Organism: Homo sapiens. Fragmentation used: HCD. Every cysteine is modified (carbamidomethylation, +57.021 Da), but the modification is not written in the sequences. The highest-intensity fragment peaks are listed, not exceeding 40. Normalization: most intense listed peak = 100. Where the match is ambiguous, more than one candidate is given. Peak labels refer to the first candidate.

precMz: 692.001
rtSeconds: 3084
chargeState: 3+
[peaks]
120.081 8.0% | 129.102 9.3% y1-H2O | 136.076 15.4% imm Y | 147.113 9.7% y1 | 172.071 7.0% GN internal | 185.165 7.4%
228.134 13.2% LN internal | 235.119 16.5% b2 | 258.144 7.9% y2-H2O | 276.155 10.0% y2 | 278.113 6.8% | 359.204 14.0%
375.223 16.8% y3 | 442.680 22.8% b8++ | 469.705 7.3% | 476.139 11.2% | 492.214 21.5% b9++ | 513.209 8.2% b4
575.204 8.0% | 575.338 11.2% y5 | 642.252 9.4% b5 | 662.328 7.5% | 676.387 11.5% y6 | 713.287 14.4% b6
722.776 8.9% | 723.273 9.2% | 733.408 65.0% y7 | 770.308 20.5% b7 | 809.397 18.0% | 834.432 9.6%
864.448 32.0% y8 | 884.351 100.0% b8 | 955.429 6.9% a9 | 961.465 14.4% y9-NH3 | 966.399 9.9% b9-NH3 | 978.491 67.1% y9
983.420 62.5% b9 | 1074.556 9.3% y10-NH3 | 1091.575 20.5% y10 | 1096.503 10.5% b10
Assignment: PHYDEAGNVLNMGTSIVEK
Confidence in the match: 99%
Modifications: none
Elemental formula: C89H140N24O31S
Explained intensity: 84%
Cleavages seen: 15 of 18
Protein: Beta,beta-carotene 15,15'-dioxygenase (BCO1, Q9HAY6)
Residues: 173-191
Neutral mass: 2072.981 Da
Order taken from the database: P1-H2, Y3-D4, S15-I16